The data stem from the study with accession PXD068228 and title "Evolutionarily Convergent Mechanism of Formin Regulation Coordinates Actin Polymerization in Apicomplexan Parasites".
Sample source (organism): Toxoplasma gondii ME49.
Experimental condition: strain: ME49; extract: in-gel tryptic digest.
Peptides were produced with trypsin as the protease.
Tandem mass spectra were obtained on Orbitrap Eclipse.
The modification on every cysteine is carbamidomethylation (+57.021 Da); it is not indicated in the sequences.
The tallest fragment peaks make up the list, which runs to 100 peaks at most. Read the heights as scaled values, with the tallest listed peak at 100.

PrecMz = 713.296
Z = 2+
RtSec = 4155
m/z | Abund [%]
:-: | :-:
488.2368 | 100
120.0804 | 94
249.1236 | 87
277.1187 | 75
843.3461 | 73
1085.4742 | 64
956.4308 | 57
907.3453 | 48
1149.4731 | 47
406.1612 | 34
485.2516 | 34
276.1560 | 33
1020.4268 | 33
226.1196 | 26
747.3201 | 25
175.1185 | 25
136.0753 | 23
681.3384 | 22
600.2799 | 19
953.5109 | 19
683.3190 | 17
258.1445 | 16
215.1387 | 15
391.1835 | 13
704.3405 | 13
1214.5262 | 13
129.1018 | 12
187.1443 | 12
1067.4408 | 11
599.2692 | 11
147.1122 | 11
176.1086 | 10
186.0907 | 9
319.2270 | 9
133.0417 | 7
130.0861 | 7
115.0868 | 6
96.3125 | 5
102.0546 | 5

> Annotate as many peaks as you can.
| m/z | ion |
|---|---|
| 102.05 | Imm-E |
| 120.08 | Imm-F |
| 133.04 | Imm-C(cam) |
| 136.08 | Imm-Y |
| 175.12 | y1 |
| 249.12 | a2 |
| 277.12 | b2 |
| 406.16 | b3 |
| 485.25 | y3 |
| 600.28 | y4 |
| 683.32 | y5-CH4SO |
| 747.32 | y5 |
| 843.35 | y6-CH4SO |
| 907.35 | y6 |
| 956.43 | y7-CH4SO |
| 1020.43 | y7 |
| 1085.47 | y8-CH4SO |
| 1149.47 | y8 |

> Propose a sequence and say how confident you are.
FEELCM(ox)DYFR (confidence 99%)